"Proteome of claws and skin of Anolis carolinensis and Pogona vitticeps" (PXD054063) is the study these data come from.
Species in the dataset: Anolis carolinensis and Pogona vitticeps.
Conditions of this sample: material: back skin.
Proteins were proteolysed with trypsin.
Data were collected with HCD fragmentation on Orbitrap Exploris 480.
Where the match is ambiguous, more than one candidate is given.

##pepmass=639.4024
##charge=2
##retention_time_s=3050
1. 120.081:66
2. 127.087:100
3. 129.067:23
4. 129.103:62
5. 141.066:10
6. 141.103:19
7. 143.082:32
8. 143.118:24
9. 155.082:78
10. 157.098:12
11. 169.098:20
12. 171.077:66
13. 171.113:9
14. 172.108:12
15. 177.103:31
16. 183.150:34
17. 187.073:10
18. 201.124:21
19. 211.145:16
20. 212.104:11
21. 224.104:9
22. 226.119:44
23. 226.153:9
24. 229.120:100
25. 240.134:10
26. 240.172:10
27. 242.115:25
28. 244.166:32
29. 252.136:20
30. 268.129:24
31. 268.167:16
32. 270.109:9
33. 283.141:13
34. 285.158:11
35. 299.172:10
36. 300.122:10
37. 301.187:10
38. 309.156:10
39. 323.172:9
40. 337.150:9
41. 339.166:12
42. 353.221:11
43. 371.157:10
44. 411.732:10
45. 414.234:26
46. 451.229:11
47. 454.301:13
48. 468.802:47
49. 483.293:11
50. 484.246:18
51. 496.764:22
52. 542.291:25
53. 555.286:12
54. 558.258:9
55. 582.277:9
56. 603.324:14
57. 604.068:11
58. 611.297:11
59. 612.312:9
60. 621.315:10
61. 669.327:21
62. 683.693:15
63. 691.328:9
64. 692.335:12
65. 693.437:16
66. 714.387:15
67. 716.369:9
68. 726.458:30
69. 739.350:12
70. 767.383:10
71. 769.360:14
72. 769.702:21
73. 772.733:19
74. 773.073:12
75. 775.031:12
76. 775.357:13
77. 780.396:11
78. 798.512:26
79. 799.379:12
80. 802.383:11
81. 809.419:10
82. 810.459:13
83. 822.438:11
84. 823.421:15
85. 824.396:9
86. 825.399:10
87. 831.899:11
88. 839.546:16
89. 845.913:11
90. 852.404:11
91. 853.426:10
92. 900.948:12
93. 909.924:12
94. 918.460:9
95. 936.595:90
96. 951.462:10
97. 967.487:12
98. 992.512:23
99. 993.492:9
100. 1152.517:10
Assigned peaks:
129.103 y1-H2O
201.124 a2
229.120 b2
244.166 y2
454.301 y4
468.802 y9(2+)
726.458 y7
839.546 y8
936.595 y9
Ranking:
1) VEIPLSGKPLPK | fairly confident, 90%
Elemental formula: C60H104N14O16; Precursor error: +11.6 ppm; Cleavages seen: 6 of 11; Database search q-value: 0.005; Species: Pogona vitticeps; Stretches of unproven order: V1-E2, S6-K8, P9-L10, P11-K12